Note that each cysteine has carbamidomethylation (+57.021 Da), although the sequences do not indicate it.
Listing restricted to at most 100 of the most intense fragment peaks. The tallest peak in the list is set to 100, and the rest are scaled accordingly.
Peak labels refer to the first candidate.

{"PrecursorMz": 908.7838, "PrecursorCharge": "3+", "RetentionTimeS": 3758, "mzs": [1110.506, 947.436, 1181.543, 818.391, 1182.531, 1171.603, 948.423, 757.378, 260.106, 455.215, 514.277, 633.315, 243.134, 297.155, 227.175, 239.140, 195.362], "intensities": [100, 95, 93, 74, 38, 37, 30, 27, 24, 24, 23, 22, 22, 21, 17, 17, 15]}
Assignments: y5 at 633.315, y7 at 818.391, y8 at 947.436, y9 at 1110.506, y10 at 1181.543, b2 at 227.175, b12 at 1171.603, internal MQ at 260.106
Peptide: ILGSPDTGSPFVMQLAYENANAICR
Posterior probability: 0.90
PTMs: only the fixed ones
Chemical formula: C118H186N32O38S2
Error: +9.1 ppm
Explained intensity: 68%
Cleavages seen: 7 of 24
Taxon: Mus musculus

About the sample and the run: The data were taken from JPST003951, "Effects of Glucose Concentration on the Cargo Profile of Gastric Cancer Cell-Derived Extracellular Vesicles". This one is from Mus musculus. Experimental condition: strain: GAN-KP gastric cancer cells; material: extracellular vesicles from conditioned medium. Proteolysis was carried out with trypsin. The spectra were recorded on Q Exactive.